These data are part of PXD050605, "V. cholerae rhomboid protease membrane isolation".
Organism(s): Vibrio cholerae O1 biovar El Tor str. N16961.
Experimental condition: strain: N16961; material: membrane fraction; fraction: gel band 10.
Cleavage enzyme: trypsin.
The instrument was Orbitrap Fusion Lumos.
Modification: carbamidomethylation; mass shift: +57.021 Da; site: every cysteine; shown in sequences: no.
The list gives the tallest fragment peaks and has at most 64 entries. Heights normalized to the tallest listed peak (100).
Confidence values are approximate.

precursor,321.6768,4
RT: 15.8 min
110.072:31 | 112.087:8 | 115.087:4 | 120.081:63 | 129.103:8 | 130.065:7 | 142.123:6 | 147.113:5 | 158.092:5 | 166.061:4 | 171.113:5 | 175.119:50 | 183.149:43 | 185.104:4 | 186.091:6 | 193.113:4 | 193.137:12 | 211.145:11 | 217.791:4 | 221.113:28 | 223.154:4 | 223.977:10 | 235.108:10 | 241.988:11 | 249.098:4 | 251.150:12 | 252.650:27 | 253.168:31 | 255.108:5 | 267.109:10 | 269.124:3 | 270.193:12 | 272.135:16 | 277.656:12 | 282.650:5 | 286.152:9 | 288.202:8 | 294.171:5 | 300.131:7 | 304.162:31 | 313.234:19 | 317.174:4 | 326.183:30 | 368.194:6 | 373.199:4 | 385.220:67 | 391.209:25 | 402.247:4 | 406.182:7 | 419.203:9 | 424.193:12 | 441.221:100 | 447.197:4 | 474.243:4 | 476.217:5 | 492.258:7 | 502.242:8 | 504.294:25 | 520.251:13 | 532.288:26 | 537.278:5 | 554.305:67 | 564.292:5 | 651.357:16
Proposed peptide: LRDFTPLHER (0.99)
Precursor mass error: -0.1 ppm; Explained intensity: 76%; Bond coverage: 8 of 9; Protein: Citrate synthase (VC_2092, Q9KQA8); Protein positions: 421-430; Stretches of unproven order: L1-R2
What each peak is: 441.221 y3, 385.220 b3, 554.305 y4, 120.081 immonium F, 175.119 y1, 183.149 int. PL-CO, 253.168 b2-NH3, 304.162 y2, 110.072 immonium H, 326.183 y5²⁺, 221.113 y3²⁺, 532.288 b4, 504.294 a4, 272.135 int. RD, 651.357 y5, 520.251 int. RDFT, 277.656 y4²⁺, 270.193 b2, 424.193 y3-NH3, 251.150 int. LH, 211.145 int. PL, 267.109 int. HE, 419.203 int. RDF, 286.152 y2-H2O, 112.087 immonium R-NH3, 368.194 b3-NH3, 158.092 y1-NH3, 537.278 y4-NH3, 223.154 int. LH-CO, 193.113 b3²⁺, 317.174 b5²⁺, 249.098 int. HE-H2O, 217.791 y5³⁺